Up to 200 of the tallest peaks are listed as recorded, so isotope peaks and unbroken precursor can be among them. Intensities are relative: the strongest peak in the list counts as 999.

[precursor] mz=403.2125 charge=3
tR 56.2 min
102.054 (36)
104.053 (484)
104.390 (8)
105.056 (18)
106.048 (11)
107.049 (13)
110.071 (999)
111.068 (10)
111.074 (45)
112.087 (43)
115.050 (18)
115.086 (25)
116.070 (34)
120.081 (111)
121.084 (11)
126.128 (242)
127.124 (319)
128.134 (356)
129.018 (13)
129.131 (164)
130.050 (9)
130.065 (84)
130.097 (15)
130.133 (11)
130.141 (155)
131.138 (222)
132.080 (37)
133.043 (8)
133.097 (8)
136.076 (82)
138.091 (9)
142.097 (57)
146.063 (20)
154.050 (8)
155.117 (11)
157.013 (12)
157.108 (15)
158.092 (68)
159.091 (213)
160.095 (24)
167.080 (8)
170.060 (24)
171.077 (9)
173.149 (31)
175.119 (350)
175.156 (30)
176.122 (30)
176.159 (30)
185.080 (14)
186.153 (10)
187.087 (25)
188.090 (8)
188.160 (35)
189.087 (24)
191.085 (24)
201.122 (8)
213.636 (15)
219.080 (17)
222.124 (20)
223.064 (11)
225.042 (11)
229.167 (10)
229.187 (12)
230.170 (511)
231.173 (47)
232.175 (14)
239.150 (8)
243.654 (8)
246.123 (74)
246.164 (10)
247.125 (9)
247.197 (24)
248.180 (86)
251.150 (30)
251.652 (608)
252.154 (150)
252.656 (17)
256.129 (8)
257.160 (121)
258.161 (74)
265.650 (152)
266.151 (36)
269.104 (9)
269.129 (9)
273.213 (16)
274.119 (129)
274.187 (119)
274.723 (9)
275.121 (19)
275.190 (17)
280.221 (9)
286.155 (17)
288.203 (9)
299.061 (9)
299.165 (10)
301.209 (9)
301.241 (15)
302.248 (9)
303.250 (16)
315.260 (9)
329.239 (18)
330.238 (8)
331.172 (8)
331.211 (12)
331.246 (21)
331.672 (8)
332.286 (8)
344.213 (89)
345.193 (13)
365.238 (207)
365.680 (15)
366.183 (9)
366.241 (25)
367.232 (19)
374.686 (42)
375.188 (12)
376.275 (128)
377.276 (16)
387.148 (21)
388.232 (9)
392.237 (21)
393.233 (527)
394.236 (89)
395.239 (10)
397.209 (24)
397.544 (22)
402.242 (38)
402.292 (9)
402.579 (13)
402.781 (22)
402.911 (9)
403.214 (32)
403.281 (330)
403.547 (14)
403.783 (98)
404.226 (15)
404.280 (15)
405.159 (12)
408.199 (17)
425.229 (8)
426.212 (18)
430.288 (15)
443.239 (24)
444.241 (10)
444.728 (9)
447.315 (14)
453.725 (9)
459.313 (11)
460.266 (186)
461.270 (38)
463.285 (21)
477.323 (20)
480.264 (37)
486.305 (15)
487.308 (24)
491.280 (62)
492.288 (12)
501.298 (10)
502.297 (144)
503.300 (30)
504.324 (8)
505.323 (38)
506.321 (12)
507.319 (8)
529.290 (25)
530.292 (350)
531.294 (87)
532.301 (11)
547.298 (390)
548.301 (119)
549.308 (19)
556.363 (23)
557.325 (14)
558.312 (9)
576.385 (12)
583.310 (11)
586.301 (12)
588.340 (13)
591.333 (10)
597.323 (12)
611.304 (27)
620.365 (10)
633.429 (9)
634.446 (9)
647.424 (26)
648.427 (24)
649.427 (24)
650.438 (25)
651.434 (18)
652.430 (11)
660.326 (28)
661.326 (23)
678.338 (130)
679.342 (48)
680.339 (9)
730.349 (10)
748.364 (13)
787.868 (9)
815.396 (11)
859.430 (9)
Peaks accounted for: immonium H (110.071) | b(1) (393.233) | whole tag (230.170) | immonium M (104.053) | y(4) (547.298) | reporter (128.134) | y(1) (175.119) | b(2) (530.292) | reporter (127.124) | reporter (126.128) | reporter (131.138) | a(1) (365.238) | reporter (129.131) | reporter (130.141) | b(2) 2+ (265.650) | a(2) (502.297) | y(5) (678.338) | y(4) isotope (548.301) | b(1) isotope (394.236) | b(2) isotope (531.294) | immonium Y (136.076) | y(1)-NH3 (158.092) | y(5) isotope (679.342) | whole tag isotope (231.173) | immonium H isotope (111.074) | immonium R-NH3 (112.087) | b(2) 2+ isotope (266.151) | p 3+ (403.214) | a(2) isotope (503.300) | y(1) isotope (176.122) | y(4)-H2O (529.290) | a(1) isotope (366.241) | p-H2O 3+ (397.209) | p-H2O 3+ isotope (397.544) | y(4) 2nd isotope (549.308) | immonium M isotope (105.056) | y(6) 2+ (408.199) | y(1)-H2O (157.108) | p 3+ isotope (403.547) | whole tag 2nd isotope (232.175) | b(2) 2nd isotope (532.301) | reporter (130.133) | y(6) (815.396) | b(1) 2nd isotope (395.239) | y(2) (288.203) | y(5) 2nd isotope (680.339) | int. HM (269.104) | b(3) 2+ (331.172)
ID: (tmt)-YHMQMLR
ID confidence: 75%

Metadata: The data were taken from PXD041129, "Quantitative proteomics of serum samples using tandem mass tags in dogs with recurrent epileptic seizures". Origin (species): Canis lupus. Proteins were cut into peptides with trypsin. The instrument used was Q Exactive.